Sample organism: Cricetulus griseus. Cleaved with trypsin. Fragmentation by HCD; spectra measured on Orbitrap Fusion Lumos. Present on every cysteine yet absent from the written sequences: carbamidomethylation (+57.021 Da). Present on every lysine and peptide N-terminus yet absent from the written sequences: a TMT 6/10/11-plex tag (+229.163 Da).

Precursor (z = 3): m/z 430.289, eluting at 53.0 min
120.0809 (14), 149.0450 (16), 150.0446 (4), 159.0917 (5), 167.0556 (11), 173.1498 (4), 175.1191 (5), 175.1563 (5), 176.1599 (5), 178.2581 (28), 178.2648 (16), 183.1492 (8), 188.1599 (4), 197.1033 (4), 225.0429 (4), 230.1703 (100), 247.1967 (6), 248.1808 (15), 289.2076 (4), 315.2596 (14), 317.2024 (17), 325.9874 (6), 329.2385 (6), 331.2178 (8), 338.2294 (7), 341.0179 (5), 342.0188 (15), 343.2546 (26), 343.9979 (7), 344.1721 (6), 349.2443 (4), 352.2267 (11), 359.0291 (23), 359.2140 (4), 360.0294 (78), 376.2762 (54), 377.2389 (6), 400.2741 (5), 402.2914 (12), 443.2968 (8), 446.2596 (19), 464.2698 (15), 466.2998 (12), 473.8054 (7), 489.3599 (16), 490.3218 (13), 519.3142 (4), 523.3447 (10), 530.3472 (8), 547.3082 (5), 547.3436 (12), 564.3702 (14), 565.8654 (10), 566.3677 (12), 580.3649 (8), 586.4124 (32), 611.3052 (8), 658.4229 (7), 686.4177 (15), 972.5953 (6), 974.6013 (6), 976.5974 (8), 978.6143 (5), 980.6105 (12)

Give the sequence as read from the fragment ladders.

Precursor m/z 430.289, charge 3+, neutral mass 1287.845 Da.

The y series goes from the C-terminus, and its starting value is water plus a proton (19.018):
y1 376.2762: +357.2584 = K(+229.16)
y2 489.3599: +113.0837 = L/I
y3 586.4124: +97.0525 = P
Last y -> MH+ (whole peptide): 702.44 = an unassigned stretch

b ions read from the N-terminal end; the starting point is a proton (1.007):
b1 343.2546: +342.2473 = L/I with the terminal +229.16
b2 490.3218: +147.0672 = F
b3 547.3436: +57.0218 = G

Given the precursor mass, the b ion at 547.3436 and the y ion at 586.4124 break bonds that are 156.10 apart: R

The match is LFGRPIK (calculated mass 1287.843 Da). The masses do not tell L from I, so that choice is not read from the ladders.

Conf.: 0.99
Peaks accounted for: 230.17 [intact tag], 376.28 [y1], 586.41 [y3], 343.25 [b1], 489.36 [y2], 686.42 [b4-NH3], 120.08 [F immonium], 315.26 [a1], 490.32 [b2], 547.34 [b3], 352.23 [b4++], 473.81 [y6++], 400.27 [y5++]